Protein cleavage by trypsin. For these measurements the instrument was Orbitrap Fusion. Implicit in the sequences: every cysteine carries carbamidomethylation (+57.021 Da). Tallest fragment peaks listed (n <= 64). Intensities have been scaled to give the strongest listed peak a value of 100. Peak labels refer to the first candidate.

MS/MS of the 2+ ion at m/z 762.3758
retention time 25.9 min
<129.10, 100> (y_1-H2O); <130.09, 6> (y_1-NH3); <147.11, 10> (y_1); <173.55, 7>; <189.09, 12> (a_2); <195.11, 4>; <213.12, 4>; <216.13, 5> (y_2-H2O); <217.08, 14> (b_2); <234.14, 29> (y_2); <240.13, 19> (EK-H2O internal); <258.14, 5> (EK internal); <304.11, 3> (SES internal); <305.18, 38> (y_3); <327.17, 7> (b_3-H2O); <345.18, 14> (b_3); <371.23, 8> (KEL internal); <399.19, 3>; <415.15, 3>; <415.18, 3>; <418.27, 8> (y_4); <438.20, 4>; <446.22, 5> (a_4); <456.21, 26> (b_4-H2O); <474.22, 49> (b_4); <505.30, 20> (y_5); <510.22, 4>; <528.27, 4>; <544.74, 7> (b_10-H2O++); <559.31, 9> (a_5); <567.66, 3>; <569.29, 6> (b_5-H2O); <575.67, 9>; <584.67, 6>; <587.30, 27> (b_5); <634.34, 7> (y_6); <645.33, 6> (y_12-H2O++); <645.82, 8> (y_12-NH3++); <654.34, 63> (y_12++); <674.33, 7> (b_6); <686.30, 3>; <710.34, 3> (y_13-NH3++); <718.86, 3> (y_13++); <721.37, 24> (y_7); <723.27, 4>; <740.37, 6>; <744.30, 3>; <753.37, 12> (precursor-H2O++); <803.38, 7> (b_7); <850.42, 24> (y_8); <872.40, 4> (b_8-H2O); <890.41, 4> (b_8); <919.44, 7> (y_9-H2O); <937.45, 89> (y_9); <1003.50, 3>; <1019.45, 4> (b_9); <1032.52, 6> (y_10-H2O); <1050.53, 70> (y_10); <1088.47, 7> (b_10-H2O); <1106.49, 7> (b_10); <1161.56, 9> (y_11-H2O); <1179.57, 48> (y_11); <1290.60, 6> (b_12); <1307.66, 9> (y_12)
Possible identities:
1) SEKELSESESIASK | almost certain
Backbone bonds with an ion: 13 of 13; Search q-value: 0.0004; Precursor neutral mass: 1522.737 Da; Order not shown by the fragments: none